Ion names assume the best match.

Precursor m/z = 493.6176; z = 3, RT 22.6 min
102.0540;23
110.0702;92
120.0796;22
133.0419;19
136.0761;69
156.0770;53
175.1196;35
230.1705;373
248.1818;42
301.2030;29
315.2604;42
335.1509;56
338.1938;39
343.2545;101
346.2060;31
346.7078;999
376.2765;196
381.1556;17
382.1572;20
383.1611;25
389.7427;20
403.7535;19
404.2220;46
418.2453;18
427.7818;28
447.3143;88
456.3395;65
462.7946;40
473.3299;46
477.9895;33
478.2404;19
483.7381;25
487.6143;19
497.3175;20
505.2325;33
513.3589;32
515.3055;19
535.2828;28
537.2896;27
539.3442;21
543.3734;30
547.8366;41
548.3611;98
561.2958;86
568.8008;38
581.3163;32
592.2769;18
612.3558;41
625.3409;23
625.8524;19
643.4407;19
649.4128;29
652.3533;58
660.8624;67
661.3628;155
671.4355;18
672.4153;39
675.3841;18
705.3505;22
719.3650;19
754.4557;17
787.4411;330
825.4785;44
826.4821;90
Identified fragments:
376.28,y1
346.71,y3++
404.22,y4++
568.80,y7++
343.25,b1
456.34,b2
543.37,b3
672.42,b4
787.44,b5
675.38,y3-NH3
338.19,y3-NH3++
315.26,a1
487.61,precursor-H2O+++
102.05,imm E
133.04,imm C(cam)
230.17,cleaved tag
ID: [TMT6plex]-IISEDC[Carbamidomethyl]RK[TMT6plex]
Confidence in the match: almost certain, 99%
Other candidates: none found
Mods: a TMT 6/10/11-plex tag on the N-terminus, carbamidomethylation on C6 and a TMT 6/10/11-plex tag on K8; Formula: C57[13C]8H113N15[15N]2O19S; Error: -1.3 ppm; Intensity explained: 56%; Cleavages seen: 6 of 7; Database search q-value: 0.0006; Measured neutral mass: 1477.831 Da

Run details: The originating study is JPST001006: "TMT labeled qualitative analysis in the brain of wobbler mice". Taxonomy: Mus musculus. Conditions of this sample: material: brain; tmt mix: wobbler and wild type; fraction: 12. enzyme=trypsin. Run on Q Exactive.